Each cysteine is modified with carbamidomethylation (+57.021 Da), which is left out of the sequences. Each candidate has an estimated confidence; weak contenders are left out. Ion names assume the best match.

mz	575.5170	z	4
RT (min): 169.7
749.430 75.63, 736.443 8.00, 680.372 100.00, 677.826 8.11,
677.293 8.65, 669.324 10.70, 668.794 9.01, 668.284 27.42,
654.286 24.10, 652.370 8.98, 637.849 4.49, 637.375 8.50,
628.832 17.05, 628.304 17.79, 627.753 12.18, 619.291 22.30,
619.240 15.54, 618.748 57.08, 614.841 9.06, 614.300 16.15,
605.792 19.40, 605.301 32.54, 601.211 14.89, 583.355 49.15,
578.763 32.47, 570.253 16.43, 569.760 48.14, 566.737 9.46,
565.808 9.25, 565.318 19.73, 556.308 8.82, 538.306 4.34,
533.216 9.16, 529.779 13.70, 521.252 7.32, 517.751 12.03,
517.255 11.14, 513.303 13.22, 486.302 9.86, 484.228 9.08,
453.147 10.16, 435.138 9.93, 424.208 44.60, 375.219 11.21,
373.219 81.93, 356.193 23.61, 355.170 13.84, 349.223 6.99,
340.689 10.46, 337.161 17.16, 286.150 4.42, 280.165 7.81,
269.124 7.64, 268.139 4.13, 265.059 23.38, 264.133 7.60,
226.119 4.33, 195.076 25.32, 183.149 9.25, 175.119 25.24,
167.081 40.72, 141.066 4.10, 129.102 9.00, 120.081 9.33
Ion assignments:
175.119 y1
373.219 y3
486.302 y4
583.355 y5
424.208 y7++
286.150 b2
453.147 b3
627.753 b10++
677.293 b11++
356.193 y3-NH3
652.370 y6-H3PO4
749.430 y7-H3PO4
375.219 y7-H3PO4++
268.139 b2-H2O
269.124 b2-NH3
355.170 b3-H3PO4
435.138 b3-H2O
533.216 b8-H2O++
578.763 b10-H3PO4++
618.748 b10-H2O++
619.240 b10-NH3++
628.304 b11-H3PO4++
668.284 b11-H2O++
265.059 int(S[+79.9663]P)
538.306 int(PLRGN)
637.375 int(PLRGNV)
Assignment: ERS[+79.9663]PS[+79.9663]PLRGNVVPS[+79.9663]PLPTR
How sure: 98%
PTMs: phosphorylation on S3, phosphorylation on S5 and phosphorylation on S14; Error: +2.8 ppm; Bond coverage: 9 of 18; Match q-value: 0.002; Protein: Calcium-regulated heat-stable protein 1 (CARHSP1, Q9Y2V2); Position in protein: 28-46; Order not shown by the fragments: E1-R2, P4-N10, P13-S14, P17-T18

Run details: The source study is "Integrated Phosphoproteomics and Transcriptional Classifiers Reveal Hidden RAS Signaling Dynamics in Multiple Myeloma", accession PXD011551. This sample is of Homo sapiens origin. Sample details: health: multiple myeloma; strain: AMO-1; extract: phosphopeptide enrichment (Fe3+-IMAC). Proteins were digested with trypsin. The fragmentation method was HCD, and the measurements were made on Q Exactive Plus.